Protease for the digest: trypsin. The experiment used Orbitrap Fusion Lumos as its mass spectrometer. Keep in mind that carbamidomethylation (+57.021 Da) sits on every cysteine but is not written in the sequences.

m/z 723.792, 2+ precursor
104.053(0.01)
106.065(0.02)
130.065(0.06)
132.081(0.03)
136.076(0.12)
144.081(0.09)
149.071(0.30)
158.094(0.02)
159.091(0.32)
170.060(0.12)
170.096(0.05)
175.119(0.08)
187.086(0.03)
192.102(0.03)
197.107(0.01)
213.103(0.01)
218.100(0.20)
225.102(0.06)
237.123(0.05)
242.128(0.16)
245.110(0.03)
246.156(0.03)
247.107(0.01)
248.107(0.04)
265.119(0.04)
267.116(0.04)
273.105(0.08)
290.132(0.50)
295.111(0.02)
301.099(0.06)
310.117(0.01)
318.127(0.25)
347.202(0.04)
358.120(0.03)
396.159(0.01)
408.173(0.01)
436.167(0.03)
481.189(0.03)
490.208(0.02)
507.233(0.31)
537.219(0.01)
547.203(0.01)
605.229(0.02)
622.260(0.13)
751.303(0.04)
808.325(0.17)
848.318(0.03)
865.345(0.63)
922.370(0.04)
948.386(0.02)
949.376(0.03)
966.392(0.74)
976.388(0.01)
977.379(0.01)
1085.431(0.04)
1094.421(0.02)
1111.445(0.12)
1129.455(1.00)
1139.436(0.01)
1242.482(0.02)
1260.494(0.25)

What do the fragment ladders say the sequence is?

With a charge of 2+, the precursor at m/z 723.792 amounts to 1445.569 Da as a neutral molecule.

y ladder as read from the C-terminus, with water plus a proton (19.018) as the base:
y1 175.119: +156.101 = R
y2 246.156: +71.037 = A
y3 347.202: +101.046 = T
y4 507.233: +160.031 = C(+57.02)
y5 622.260: +115.027 = D
y6 751.303: +129.043 = E
y7 808.325: +57.022 = G
y8 865.345: +57.020 = G
y9 966.392: +101.047 = T
y10 1129.455: +163.063 = Y
y11 1260.494: +131.039 = M
From the end of the y ladder to the whole peptide (MH+): 186.08 = W

b-ion ladder, read starting at the N-terminus, from a single proton (1.007):
b2 318.127: +317.120 = possibly M + W (order not shown)
b3 481.189: +163.062 = Y

With a calculated mass of 1445.570 Da, WMYTGGEDCTAR is the matched peptide.

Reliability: 0.99
Interpreted peaks:
1129.46 y10
966.39 y9
865.35 y8
290.13 a2
159.09 immonium W
507.23 y4
1260.49 y11
318.13 b2
808.33 y7
622.26 y5
136.08 immonium Y
1111.45 y10-H2O
175.12 y1
237.12 int YT-CO
265.12 int YT
751.30 y6
347.20 y3
267.12 int MY-CO
848.32 y8-NH3
246.16 y2
481.19 b3
490.21 y4-NH3
605.23 y5-NH3
1242.48 y11-H2O
948.39 y9-H2O
158.09 y1-NH3
295.11 int MY
104.05 immonium M
247.11 int YT-H2O
396.16 int MYT